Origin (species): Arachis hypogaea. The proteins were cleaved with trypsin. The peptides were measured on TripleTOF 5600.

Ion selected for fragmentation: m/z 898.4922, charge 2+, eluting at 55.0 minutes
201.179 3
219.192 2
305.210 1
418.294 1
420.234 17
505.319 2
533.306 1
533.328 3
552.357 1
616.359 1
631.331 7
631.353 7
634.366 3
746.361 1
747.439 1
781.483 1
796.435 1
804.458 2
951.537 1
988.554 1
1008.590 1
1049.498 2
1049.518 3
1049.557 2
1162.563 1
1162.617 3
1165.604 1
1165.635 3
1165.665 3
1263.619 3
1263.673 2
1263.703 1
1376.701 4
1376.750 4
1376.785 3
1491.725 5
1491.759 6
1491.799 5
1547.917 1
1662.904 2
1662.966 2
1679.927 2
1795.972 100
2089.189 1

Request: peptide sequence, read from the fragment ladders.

Precursor: m/z 898.4922; charge: 2+; neutral mass: 1794.970 Da.

Reading from the C-terminal end, the y series starts at water plus a proton (19.018):
y ion 631.331: +612.313 = an unassigned stretch
y ion 746.361: +115.030 = D
y ion 1049.518: +303.157 = possibly F + R
y ion 1162.617: +113.099 = L/I
y ion 1263.673: +101.056 = T
y ion 1376.750: +113.077 = L/I
Spacing between the final y ion and MH+: 419.23 = D with the terminal +304.21

b ladder, read from the N-terminal end, beginning with a proton (1.007):
b1 420.234: +419.227 = D with the terminal +304.21
b2 533.328: +113.094 = L/I
b3 634.366: +101.038 = T
b ion 951.537: +317.171 = an unassigned stretch
b ion 1165.635: +214.098 = possibly D + V
b ion 1547.917: +382.282 = an unassigned stretch
Interval from the last b ion to the full peptide (MH+ less H2O): 230.05 = maybe D + D

Joining the ladders at b 951.537 and y 1049.518: 204.07 = possibly F + G, or G + M(+15.99)
Joining the ladders at b 951.537 and y 746.361: 99.09 = V

Reading, N- to C-terminus: [iTRAQ8plex]-DLTL<gap 204.07>VD<gap 382.282><gap 230.05> (unresolved stretches are given as masses). Each L may be isoleucine.

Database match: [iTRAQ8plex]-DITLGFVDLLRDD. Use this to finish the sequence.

The gap of 204.07 is GF, calculated 204.090.
The gap of 382.282 is LLR, calculated 382.269.
The gap of 230.05 is DD, calculated 230.054.
Its calculated mass is 1794.967 Da, and the precursor gives 1794.970.

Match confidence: very high
Peak labels: 305.21 (cleaved tag) | 420.23 (b1) | 505.32 (a2) | 533.33 (b2) | 616.36 (b3-H2O) | 631.33 (y5) | 634.37 (b3) | 746.36 (y6) | 951.54 (b6) | 1049.52 (y9) | 1162.62 (y10) | 1165.64 (b8) | 1263.67 (y11) | 1376.75 (y12) | 1547.92 (b11) | 1662.97 (b12) | 1795.97 (precursor)